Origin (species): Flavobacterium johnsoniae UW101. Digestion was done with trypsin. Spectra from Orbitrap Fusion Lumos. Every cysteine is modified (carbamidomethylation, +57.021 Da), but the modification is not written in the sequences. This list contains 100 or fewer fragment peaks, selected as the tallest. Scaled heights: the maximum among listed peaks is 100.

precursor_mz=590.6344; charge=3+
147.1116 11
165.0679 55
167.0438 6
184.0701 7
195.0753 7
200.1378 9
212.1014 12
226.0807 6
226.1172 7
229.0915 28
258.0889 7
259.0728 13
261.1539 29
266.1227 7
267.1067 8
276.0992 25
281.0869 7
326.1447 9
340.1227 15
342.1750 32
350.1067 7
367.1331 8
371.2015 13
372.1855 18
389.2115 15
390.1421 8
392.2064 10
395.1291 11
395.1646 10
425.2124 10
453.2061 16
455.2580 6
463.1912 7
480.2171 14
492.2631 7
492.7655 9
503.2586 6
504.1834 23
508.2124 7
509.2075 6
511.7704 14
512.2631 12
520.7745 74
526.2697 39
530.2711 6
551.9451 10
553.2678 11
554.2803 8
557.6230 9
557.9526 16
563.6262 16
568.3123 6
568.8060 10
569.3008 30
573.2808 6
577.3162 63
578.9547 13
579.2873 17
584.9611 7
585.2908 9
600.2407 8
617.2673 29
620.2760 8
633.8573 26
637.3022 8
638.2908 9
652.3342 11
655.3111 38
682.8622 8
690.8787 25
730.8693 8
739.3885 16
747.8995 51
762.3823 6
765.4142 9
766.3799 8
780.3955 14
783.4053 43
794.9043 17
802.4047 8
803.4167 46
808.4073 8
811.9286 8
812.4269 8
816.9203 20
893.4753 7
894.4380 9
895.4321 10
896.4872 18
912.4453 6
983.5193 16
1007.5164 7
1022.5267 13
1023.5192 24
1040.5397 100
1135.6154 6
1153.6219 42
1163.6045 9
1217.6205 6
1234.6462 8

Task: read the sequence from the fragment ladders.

The neutral mass of the precursor (m/z 590.6344, 3+) is 1768.881 Da.

y fragments, read from the C-terminus, starting with one water and one proton (19.018):
y1 147.1116: +128.0938 = K
y2 261.1539: +114.0423 = N
y3 389.2115: +128.0576 = Q
y4 526.2697: +137.0582 = H
y5 655.3111: +129.0414 = E
y6 783.4053: +128.0942 = K
y7 896.4872: +113.0819 = L/I
y8 983.5193: +87.0321 = S
y9 1040.5397: +57.0204 = G
y10 1153.6219: +113.0822 = L/I
From: last y ion; to: whole peptide (MH+); difference: 616.27 = a gap of unknown composition

b series (read from the N-terminus; start 1.007, a proton):
b2 276.0992: +275.0919 = a gap that may be M(+15.99) + Q (this step gives no order)
b3 390.1421: +114.0429 = N
b4 504.1834: +114.0413 = N
b5 617.2673: +113.0839 = L/I

Together the steps give <gap 275.0919>NNLLGSLKEHQNK, with each open stretch written as its mass. Any L could be I.

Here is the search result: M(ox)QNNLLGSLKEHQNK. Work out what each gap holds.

M(ox)Q weighs 275.094, for the gap of 275.0919.
Peptide mass: 1768.889 Da (calculated).

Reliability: 99%
What each peak is: y1 (147.11), b2-CH4SO (212.10), int(NN) (229.09), b2-H2O (258.09), b2-NH3 (259.07), y2 (261.15), int(HQ) (266.12), int(EH) (267.11), b2 (276.10), b3-CH4SO (326.14), int(NNL) (342.18), y3-H2O (371.20), y3-NH3 (372.19), y3 (389.21), b3 (390.14), y6++ (392.21), int(EHQ) (395.16), int(NNLL) (455.26), y8++ (492.26), y8++ M+1 (492.77), b4 (504.18), int(EHQN) (509.21), y9-H2O++ (511.77), y9-NH3++ (512.26), y9++ (520.77), y4 (526.27), b5-CH4SO (553.27), y10-H2O++ (568.31), y10-NH3++ (568.81), precursor-CH4SO+++ (569.30), y10++ (577.32), precursor-NH3+++ (584.96), precursor-NH3+++ M+1 (585.29), b5-NH3 (600.24), b5 (617.27), y11++ (633.86), y5-H2O (637.30), y5-NH3 (638.29), y5 (655.31), y12++ (690.88), y13-NH3++ (739.39), y13++ (747.90), y6-NH3 (766.38), y6 (783.41), y14-NH3++ (803.42), y14++ (811.93), y14++ M+1 (812.43), y7 (896.49), y8 (983.52), y9-H2O (1022.53), y9-NH3 (1023.52), y9 (1040.54), y10-H2O (1135.62), y10 (1153.62)